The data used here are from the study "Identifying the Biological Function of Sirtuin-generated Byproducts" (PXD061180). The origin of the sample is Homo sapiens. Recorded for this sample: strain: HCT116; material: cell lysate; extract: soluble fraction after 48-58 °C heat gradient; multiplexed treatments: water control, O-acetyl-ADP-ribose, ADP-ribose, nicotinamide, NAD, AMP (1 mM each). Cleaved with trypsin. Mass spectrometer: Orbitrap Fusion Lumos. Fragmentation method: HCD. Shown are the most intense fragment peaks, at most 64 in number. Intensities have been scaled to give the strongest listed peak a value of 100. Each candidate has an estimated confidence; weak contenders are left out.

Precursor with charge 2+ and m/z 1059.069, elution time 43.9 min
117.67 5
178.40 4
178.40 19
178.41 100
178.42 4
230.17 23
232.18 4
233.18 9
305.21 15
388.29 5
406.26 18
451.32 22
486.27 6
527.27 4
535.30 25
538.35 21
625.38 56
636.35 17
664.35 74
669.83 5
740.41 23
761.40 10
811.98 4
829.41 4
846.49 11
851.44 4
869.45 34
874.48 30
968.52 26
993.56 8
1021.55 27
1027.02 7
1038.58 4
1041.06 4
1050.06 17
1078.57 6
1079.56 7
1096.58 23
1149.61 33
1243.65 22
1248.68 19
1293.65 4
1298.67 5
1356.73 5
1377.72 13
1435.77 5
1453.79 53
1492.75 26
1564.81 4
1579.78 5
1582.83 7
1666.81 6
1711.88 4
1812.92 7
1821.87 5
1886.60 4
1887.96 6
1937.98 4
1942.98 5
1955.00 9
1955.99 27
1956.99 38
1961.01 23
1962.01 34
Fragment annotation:
ion	m/z
y1 +K[TMTpro]	451.32
y2 +S	538.35
y3 +S	625.38
y4 +D	740.41
y5 +E	869.45
y6 +V	968.52
y7 +Q	1096.58
y8 +F	1243.65
y9 +L	1356.73
y10 +P	1453.79
y11 +E	1582.83
y12 +E	1711.88
b1 +[TMTpro]-T	406.26
b2 +E	535.30
b3 +E	664.35
b4 +P	761.40
b5 +L	874.48
b6 +F	1021.55
b7 +Q	1149.61
b8 +V	1248.68
b9 +E	1377.72
b10 +D	1492.75
b11 +S	1579.78
b12 +S	1666.81
y5-H2O	851.44
y7-H2O	1078.57
y7-NH3	1079.56
y10-H2O	1435.77
y11-H2O	1564.81
a3	636.35
a5	846.49
a6	993.56
parent-H2O++	1050.06
int PLFQ	486.27
whole tag	305.21
Likeliest peptide: [TMTpro]-TEEPLFQVEDSSK[TMTpro] (0.99)
PTMs: a TMTpro tag on the N-terminus and a TMTpro tag on K13
Molecular formula: C81[13C]14H151N17[15N]4O32
Theoretical neutral mass: 2116.1185 Da
Intensity explained: 64%
Bond coverage: 12 of 12
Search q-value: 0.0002
Protein: Late secretory pathway protein AVL9 homolog (AVL9, Q8NBF6)
Protein's organism: Homo sapiens
Measured neutral mass: 2116.123 Da
Order not shown by the fragments: none